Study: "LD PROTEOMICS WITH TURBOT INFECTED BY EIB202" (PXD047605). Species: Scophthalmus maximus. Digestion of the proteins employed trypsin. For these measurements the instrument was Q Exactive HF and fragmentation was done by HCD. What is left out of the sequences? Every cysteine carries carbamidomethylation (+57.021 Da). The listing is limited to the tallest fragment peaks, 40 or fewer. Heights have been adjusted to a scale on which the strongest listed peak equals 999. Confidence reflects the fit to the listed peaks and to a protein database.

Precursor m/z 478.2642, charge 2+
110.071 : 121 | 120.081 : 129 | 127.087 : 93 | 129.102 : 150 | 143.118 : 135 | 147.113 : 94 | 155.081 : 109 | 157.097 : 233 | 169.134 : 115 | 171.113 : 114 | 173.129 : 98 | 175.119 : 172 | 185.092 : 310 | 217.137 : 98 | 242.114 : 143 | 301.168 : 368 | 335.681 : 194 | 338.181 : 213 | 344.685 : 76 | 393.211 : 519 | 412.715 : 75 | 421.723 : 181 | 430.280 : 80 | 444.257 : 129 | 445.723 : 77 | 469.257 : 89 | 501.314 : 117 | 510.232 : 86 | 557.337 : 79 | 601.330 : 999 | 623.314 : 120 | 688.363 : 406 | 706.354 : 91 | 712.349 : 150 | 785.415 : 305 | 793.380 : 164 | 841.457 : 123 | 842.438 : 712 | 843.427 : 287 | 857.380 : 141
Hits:
  IGPSPETVR (secure, 99%)
Calculated mass: 954.5134 Da
Mass error: +0.4 ppm
Explained intensity: 66%
Bonds covered: 5 of 8
Specificity: one end was not made by the enzyme
Order not fixed by the main ion series: P5-V8
Peak assignments: 127.087 [int(GP-CO)] | 143.118 [a2] | 155.081 [int(GP)] | 157.097 [int(PS-CO)] | 171.113 [b2] | 175.119 [y1] | 185.092 [int(PS)] | 242.114 [int(GPS)] | 301.168 [y5++] | 335.681 [y6-H2O++] | 344.685 [y6++] | 393.211 [y7++] | 412.715 [y8-H2O++] | 421.723 [y8++] | 469.257 [p-H2O++] | 601.330 [y5] | 688.363 [y6] | 785.415 [y7] | 842.438 [y8]